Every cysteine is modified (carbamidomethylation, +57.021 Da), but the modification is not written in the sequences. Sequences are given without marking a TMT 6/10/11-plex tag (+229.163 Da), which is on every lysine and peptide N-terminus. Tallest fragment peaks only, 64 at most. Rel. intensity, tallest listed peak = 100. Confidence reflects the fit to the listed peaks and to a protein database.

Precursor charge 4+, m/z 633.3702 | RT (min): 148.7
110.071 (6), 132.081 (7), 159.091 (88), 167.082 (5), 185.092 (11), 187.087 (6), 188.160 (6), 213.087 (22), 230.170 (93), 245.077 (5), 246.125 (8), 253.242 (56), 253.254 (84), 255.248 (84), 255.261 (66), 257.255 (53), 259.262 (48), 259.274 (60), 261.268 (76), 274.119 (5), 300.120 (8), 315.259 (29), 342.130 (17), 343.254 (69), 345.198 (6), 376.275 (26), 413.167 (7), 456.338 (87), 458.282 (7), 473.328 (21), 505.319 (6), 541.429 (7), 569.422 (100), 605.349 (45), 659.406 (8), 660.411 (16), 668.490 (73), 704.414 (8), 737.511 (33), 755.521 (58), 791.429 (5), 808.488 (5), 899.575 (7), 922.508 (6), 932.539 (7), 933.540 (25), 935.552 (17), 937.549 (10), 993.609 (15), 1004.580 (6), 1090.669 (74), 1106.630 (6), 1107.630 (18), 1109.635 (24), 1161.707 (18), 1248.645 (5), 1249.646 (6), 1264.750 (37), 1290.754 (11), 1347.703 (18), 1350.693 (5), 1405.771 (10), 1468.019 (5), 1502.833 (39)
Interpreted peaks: y1 +K 376.275; y2 +E 505.319; y4 +MK 993.609; y5 +P 1090.669; y6 +A 1161.707; y7 +E 1290.754; y8 +D 1405.771; y9 +P 1502.833; b1 +I 343.254; b2 +I 456.338; b3 +L 569.422; b4 +V 668.490; b5 +S 755.521; b5-H2O 737.511; a1 315.259; a3 541.429; internal SP-H2O 167.082; internal SP 185.092; internal PD 213.087; internal DE 245.077; internal SW-CO 246.125; internal SW 274.119; internal SPD 300.120; internal PDE 342.130; internal PDEA 413.167; Imm-W 159.091; cleaved tag 230.170
Suggested sequence: IILVSWSPDEAPMKEK
Confidence: confident, 99%
Also possible: none
Calculated mass: 2529.4485 Da | Precursor error: +1.3 ppm | Backbone bonds with an ion: 13 of 15 | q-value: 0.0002 | Neutral mass: 2529.452 Da | Order taken from the database: W6-S7, M13-K14

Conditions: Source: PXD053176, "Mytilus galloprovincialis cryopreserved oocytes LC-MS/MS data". The specimen is from Mytilus galloprovincialis. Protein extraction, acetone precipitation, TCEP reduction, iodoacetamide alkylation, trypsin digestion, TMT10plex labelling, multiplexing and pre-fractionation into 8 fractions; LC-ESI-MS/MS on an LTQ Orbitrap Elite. Proteolytic enzyme: trypsin. The mass spectrometer was LTQ Orbitrap Elite.